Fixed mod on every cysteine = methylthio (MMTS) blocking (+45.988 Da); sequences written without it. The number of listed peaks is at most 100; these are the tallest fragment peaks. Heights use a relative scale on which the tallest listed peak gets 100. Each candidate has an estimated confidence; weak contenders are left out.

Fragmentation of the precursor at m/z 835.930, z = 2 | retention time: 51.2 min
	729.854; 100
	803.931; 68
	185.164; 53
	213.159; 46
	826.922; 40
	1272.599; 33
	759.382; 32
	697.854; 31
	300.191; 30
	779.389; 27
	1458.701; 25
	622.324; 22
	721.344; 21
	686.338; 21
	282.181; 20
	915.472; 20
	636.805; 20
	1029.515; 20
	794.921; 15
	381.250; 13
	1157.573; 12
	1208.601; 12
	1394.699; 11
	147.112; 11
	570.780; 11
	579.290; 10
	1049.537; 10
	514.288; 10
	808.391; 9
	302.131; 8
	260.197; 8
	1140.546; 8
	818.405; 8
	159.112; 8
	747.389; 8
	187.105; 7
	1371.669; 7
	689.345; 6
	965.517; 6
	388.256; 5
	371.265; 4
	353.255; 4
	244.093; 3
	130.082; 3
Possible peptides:
#1 IVSVDQNGVHSM[+15.9949]QLK: 0.99
Intensity explained: 91%; Bonds covered: 12 of 14; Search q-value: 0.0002; Observed mass: 1669.845 Da; Order taken from the database: G8-V9, S11-M12
Fragment annotation: y1+ 147.112 | a2+ 185.164 | b2+ 213.159 | int. DQ 244.093 | y2+ 260.197 | b3-H2O+ 282.181 | b3+ 300.191 | b4-H2O+ 381.250 | y3+ 388.256 | b5+ 514.288 | y10-NH3++ 570.780 | y10++ 579.290 | y5+ 622.324 | y11++ 636.805 | y12++ 686.338 | y13-CH4SO++ 697.854 | y13-NH3++ 721.344 | y13++ 729.854 | y14-CH4SO++ 747.389 | y6+ 759.382 | y14++ 779.389 | p-CH4SO++ 803.931 | p-H2O++ 826.922 | y8+ 915.472 | y9-CH4SO+ 965.517 | y9+ 1029.515 | b10+ 1049.537 | y10-NH3+ 1140.546 | y10+ 1157.573 | y11-CH4SO+ 1208.601 | y11+ 1272.599 | y12+ 1371.669 | y13-CH4SO+ 1394.699 | y13+ 1458.701

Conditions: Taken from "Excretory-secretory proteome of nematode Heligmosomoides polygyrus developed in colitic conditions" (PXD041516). The origin of the sample is Heligmosomoides polygyrus bakeri. Sample conditions: material: excretory-secretory products; time: L4 stage (6 days post infection). The digesting enzyme was trypsin. Acquisition instrument: LTQ Orbitrap Elite.